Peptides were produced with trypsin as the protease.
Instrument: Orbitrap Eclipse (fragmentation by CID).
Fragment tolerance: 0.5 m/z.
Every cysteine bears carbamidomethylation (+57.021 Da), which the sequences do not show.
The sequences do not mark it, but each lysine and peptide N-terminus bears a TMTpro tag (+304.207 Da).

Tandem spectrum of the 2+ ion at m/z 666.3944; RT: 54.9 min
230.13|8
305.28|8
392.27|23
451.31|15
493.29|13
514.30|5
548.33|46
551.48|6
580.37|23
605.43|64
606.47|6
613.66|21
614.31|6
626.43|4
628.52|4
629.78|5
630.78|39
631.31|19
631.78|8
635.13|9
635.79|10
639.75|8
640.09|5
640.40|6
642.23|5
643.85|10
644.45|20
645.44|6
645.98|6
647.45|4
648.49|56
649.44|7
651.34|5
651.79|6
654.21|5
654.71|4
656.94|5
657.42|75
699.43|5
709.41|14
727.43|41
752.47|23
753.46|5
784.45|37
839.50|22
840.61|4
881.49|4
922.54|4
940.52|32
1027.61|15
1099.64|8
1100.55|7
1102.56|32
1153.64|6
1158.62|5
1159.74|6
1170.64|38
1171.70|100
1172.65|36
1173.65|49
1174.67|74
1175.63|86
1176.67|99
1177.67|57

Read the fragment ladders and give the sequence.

At charge 2+, a precursor m/z of 666.3944 gives a neutral mass of 1330.774 Da.

y series from the C-terminal end, starting value H2O + H+ (19.018):
y1 451.31: +432.29 = K(+304.21)
y2 548.33: +97.02 = P
y3 605.43: +57.10 = G
y4 752.47: +147.04 = F
y5 839.50: +87.03 = S
y6 940.52: +101.02 = T
The whole peptide (MH+) lies 391.26 above the last y ion, matching S with the terminal +304.21

Reading from the N-terminal end, the b series starts at a proton (1.007):
b1 392.27: +391.26 = S with the terminal +304.21
b2 493.29: +101.02 = T
b3 580.37: +87.08 = S
b4 727.43: +147.06 = F
b5 784.45: +57.02 = G
b6 881.49: +97.04 = P
From the final b ion to the whole peptide (MH+ minus water): 432.28 = K(+304.21)

Calculated mass 1330.774 Da; matched peptide STSFGPK.

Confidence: very high, 99%
Marked peaks: 451.31 is y1; 548.33 is y2; 605.43 is y3; 752.47 is y4; 839.50 is y5; 940.52 is y6; 392.27 is b1; 493.29 is b2; 580.37 is b3; 727.43 is b4; 784.45 is b5; 881.49 is b6; 922.54 is y6-H2O; 709.41 is b4-H2O; 699.43 is a4; 657.42 is prec-H2O++; 606.47 is y3 13C; 753.46 is y4 13C; 840.61 is y5 13C